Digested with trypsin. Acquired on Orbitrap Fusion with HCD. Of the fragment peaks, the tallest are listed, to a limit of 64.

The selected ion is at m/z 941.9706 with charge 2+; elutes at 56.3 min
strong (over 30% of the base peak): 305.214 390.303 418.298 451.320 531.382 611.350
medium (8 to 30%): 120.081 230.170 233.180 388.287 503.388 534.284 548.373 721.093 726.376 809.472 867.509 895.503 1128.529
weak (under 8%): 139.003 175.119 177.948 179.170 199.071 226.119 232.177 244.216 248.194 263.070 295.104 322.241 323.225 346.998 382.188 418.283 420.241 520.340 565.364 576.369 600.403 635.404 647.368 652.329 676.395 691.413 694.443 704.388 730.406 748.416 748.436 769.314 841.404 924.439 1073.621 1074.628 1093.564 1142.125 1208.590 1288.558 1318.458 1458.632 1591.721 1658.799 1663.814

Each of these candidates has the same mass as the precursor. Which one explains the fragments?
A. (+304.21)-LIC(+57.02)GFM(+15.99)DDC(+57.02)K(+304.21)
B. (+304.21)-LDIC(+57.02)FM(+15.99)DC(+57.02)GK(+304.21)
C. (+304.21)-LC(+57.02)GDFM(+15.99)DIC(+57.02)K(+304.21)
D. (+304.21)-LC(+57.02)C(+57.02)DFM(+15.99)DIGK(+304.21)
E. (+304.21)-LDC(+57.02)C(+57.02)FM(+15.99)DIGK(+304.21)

Choice A, (+304.21)-LIC(+57.02)GFM(+15.99)DDC(+57.02)K(+304.21).

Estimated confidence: firm, 99%
What each peak is: 451.320 y1 | 611.350 y2 | 726.376 y3 | 841.404 y4 | 418.298 b1 | 531.382 b2 | 691.413 b3 | 748.436 b4 | 895.503 b5 | 924.439 y5-CH4SO | 1128.529 y7-CH4SO | 1288.558 y8-CH4SO | 1093.564 b7-CH4SO | 1208.590 b8-CH4SO | 390.303 a1 | 503.388 a2 | 867.509 a5 | 263.070 internal M(+15.99)D | 120.081 imm(F) | 305.214 whole tag